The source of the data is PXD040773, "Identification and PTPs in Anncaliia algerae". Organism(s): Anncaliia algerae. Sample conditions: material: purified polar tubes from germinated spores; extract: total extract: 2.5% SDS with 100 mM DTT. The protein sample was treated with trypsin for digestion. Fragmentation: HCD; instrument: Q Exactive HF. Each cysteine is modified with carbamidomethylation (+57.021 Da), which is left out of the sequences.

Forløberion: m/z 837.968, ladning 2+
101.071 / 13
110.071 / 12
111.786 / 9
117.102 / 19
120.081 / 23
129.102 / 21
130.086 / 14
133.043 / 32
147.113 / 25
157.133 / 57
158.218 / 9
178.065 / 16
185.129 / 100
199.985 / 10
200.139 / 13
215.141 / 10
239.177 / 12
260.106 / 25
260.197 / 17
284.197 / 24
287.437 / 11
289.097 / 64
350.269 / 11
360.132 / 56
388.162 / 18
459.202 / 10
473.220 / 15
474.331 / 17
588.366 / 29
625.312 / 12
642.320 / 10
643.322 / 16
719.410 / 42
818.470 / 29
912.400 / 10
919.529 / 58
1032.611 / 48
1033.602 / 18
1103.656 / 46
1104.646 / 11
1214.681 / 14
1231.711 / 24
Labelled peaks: y1 +K 147.11, y2 +I 260.20, y4 +TI 474.33, y5 +N 588.37, y6 +M 719.41, y7 +V 818.47, y8 +T 919.53, y9 +L 1032.61, y10 +A 1103.66, y11 +Q 1231.71, b2 +AL 185.13, b3 +V 284.20, b6 +CQA 643.32, y1-H2O 129.10, y1-NH3 130.09, y11-NH3 1214.68, b6-H2O 625.31, a2 157.13, int(LT) 215.14, int(VC) 260.11, int(CQ) 289.10, int(CQA) 360.13, int(VCQ) 388.16, int(VCQA) 459.20, int(CQAL) 473.22, imm Q 101.07, imm C(cam) 133.04
Possible identities: {"ALVCQALTVMNTIIK": "99%"}
Share of listed intensity explained: 81%
Protein: Polar tube protein 2 (H312_03393, A0A059EWU7)
Position in protein: 155-169
Neutral mass: 1673.921 Da
Termini: one end was not made by the enzyme